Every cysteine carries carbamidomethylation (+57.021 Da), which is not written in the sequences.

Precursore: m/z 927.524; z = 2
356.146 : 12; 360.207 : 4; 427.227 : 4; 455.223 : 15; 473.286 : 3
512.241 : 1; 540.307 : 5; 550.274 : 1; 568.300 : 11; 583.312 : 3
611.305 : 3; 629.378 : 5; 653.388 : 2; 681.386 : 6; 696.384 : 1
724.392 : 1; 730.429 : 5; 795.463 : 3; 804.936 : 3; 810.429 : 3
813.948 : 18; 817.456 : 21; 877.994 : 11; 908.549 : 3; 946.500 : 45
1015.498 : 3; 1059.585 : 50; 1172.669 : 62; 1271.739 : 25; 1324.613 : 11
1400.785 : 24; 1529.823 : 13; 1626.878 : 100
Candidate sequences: {"VKPEEVLIESTGVIGQR": "99%"}
Modifications: none
Calculated monoisotopic mass: 1853.0258 Da
Matched intensity: 89%
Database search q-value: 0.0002
Neutral mass: 1853.033 Da
Matched peaks:
356.15 internal PEE
473.29 y4+
568.30 internal PEEVL
583.31 b5+
629.38 y6+
681.39 internal PEEVLI
730.43 y7+
795.46 b7+
804.94 y15-H2O++
813.95 y15++
817.46 y8+
877.99 y16++
908.55 b8+
946.50 y9+
1059.59 y10+
1172.67 y11+
1271.74 y12+
1400.79 y13+
1529.82 y14+
1626.88 y15+

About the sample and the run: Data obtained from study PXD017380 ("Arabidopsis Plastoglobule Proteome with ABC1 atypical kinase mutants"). The origin of the sample is Arabidopsis thaliana. Recorded for this sample: strain: Col-0; time: 2.5 weeks growth; medium: soil, 16 hour photoperiod. Enzyme used for proteolysis: trypsin. Run on Q Exactive.